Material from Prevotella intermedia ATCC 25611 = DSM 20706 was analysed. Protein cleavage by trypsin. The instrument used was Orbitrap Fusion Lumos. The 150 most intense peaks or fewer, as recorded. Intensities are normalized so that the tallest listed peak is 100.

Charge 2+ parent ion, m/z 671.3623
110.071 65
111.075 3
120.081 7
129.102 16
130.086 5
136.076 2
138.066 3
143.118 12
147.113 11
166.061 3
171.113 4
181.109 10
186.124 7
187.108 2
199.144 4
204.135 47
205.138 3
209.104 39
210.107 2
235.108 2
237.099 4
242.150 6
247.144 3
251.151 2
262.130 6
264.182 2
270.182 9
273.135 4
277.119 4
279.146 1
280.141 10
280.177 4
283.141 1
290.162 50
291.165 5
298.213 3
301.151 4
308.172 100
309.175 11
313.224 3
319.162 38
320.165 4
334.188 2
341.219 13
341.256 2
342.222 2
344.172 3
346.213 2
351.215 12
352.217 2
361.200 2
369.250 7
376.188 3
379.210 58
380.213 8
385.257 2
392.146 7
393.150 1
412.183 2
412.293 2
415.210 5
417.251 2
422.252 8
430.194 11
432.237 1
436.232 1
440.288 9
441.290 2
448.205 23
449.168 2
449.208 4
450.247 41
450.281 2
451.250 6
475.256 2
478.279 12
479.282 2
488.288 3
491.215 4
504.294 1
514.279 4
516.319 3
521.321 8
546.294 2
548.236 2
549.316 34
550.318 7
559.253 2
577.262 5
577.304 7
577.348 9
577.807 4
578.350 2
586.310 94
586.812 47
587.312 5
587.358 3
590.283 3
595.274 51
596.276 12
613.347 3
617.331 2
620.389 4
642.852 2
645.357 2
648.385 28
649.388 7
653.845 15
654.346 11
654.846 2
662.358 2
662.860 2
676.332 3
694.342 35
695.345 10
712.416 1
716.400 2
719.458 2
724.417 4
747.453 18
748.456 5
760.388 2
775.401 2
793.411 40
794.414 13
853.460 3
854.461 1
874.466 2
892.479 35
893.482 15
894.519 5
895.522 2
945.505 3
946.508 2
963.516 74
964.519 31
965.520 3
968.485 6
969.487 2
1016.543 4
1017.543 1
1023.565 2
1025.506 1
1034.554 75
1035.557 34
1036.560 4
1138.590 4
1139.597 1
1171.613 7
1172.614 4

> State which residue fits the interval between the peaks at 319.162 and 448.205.
The difference is 129.043, which corresponds to glutamate (E), residue mass 129.043.

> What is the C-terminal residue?
That is lysine (K).

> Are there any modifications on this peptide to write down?
The answer is no.

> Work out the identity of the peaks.
y(1) 147.113, y(2) 204.135, y(3) 319.162, y(4) 448.205, y(5) 595.274, y(6) 694.342, y(7) 793.411, y(8) 892.479, y(9) 963.516, y(10) 1034.554, y(11) 1171.613, y(11)++ 586.310, y(12)++ 642.852, b(2) 171.113, b(3) 308.172, b(4) 379.210, b(5) 450.247, b(6) 549.316, b(7) 648.385, b(8) 747.453, b(9) 894.519, b(10) 1023.565, b(11) 1138.590, y(1)-H2O 129.102, y(1)-NH3 130.086, y(2)-H2O 186.124, y(2)-NH3 187.108, y(3)-H2O 301.151, y(4)-H2O 430.194, y(5)-H2O 577.262, y(6)-H2O 676.332, y(7)-H2O 775.401, y(8)-H2O 874.466, y(9)-H2O 945.505, y(10)-H2O 1016.543, y(11)-H2O++ 577.304, b(3)-H2O 290.162, b(4)-H2O 361.200, b(5)-H2O 432.237, a(2) 143.118, a(3) 280.177, a(4) 351.215, a(5) 422.252, a(6) 521.321, a(7) 620.389, a(8) 719.458, precursor-H2O++ 662.358, HA-CO internal 181.109, VV internal 199.144, HA internal 209.104, AAV internal 242.150, VF internal 247.144, IH internal 251.151, AVV internal 270.182, FE internal 277.119, HAA internal 280.141, VVV internal 298.213, AAVV internal 341.219, VVF internal 346.213, AVVV internal 369.250, VFE internal 376.188, FED internal 392.146, FEDG internal 449.168, VVFE internal 475.256, VFED internal 491.215, imm H 110.071, imm F 120.081, imm H 13C 111.075, y(2) 13C 205.138, HA internal 13C 210.107, b(3)-H2O 13C 291.165, b(3) 13C 309.175, y(3) 13C 320.165, AAVV internal 13C 342.222, a(4) 13C 352.217, b(4) 13C 380.213, FED internal 13C 393.150, y(4) 13C 449.208, b(5) 13C 451.250, b(6) 13C 550.318, y(11)-H2O++ 13C 577.807, y(11)++ 13C 586.812, y(11)++ 13C2 587.312, y(5) 13C 596.276, b(7) 13C 649.388, precursor-H2O++ 13C 662.860, y(6) 13C 695.345, b(8) 13C 748.456, y(7) 13C 794.414, y(8) 13C 893.482, b(9) 13C 895.522, y(9)-H2O 13C 946.508, y(9) 13C 964.519, y(9) 13C2 965.520, y(10)-H2O 13C 1017.543, y(10) 13C 1035.557, y(10) 13C2 1036.560, b(11) 13C 1139.597, y(11) 13C 1172.614

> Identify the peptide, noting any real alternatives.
{"GIHAAVVVFEDGK": 0.99}

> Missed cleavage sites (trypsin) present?
Missed sites: 0.

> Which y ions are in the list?
y1, y2, y3, y4, y5, y6, y7, y8, y9, y10, y11 and y12.

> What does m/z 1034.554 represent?
m/z 1034.554 is identified as y(10), representing the last 10 residues (AAVVVFEDGK), charge 1+.